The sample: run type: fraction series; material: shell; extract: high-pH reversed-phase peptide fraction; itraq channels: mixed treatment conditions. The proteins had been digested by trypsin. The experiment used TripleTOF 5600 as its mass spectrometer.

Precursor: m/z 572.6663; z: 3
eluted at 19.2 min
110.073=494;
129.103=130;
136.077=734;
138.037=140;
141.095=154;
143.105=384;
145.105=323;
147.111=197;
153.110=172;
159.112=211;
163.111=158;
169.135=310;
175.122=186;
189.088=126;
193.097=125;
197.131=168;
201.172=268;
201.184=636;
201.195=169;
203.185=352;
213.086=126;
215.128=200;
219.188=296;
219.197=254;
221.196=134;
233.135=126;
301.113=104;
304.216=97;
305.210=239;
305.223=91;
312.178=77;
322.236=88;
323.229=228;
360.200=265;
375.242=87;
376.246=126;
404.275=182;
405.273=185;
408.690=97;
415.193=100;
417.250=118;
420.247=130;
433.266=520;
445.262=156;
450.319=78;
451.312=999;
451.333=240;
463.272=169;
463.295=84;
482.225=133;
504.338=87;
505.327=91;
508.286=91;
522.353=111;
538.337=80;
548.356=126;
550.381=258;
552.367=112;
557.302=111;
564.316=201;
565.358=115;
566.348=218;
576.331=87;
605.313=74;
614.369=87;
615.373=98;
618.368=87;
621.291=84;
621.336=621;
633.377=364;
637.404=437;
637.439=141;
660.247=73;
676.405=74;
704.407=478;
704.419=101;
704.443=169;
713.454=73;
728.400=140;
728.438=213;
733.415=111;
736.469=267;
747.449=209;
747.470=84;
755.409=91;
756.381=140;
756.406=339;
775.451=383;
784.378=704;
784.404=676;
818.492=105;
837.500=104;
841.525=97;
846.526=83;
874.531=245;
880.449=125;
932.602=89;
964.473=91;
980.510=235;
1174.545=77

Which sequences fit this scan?
[+304.2054]-QMGYPVVSVK[+304.2054]
Confidence: 99%
Other candidates: nothing close

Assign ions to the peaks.
136.077 -> immonium Y, 305.210 -> tag ion, 405.273 -> a1, 433.266 -> b1, 451.312 -> y1, 550.381 -> y2, 564.316 -> b2, 621.336 -> b3, 633.377 -> y9-H2O^2, 637.404 -> y3, 736.469 -> y4, 784.404 -> b4, 932.602 -> y6, 980.510 -> b6

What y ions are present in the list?
y1, y2, y3, y4 and y6.